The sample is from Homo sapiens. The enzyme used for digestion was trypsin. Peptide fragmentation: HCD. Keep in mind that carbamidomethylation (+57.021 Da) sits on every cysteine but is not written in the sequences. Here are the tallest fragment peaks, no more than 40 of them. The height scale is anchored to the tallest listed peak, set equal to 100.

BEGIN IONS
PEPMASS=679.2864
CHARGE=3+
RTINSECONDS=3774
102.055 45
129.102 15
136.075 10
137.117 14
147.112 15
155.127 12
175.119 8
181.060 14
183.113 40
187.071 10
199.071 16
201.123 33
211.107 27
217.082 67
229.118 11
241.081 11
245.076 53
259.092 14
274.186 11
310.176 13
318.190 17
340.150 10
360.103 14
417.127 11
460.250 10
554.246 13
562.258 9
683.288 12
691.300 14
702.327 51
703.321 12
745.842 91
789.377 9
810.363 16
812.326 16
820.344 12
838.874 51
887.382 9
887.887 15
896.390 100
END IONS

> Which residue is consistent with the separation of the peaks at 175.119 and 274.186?
With a residue mass of 99.068, valine (V) matches the gap of 99.067.

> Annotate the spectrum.
175.119 is y1 +R, 274.186 is y2 +V, 460.250 is y4 +GE, 789.377 is y7 +AEE, 702.327 is y13++, 745.842 is y14++ +S, 810.363 is y15++ +E, 838.874 is y16++ +G, 896.390 is y17++ +D, 245.076 is b2 +DE, 360.103 is b3 +D, 417.127 is b4 +G, 887.382 is y17-H2O++, 217.082 is a2, 187.071 is GE internal, 201.123 is EV-CO internal, 211.107 is EV-H2O internal, 229.118 is EV internal, 241.081 is EE-H2O internal, 259.092 is EE internal, 102.055 is imm. E, 887.887 is y17-H2O++ isotope

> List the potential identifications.
DEDGESGGQRSEAEEGEVR (confident)

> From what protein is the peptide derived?
Band 4.1-like protein 1 (EPB41L1, Q9H4G0), residues 456 to 474.

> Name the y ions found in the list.
y1, y2, y4, y7, y13, y14, y15, y16 and y17.

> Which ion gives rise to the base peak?
The ion observed at m/z 896.390 is y17++. It represents the last 17 residues (DGESGGQRSEAEEGEVR), charge 2+.

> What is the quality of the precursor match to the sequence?
The calculated value is m/z 679.2860, and the resulting error is +0.6 ppm.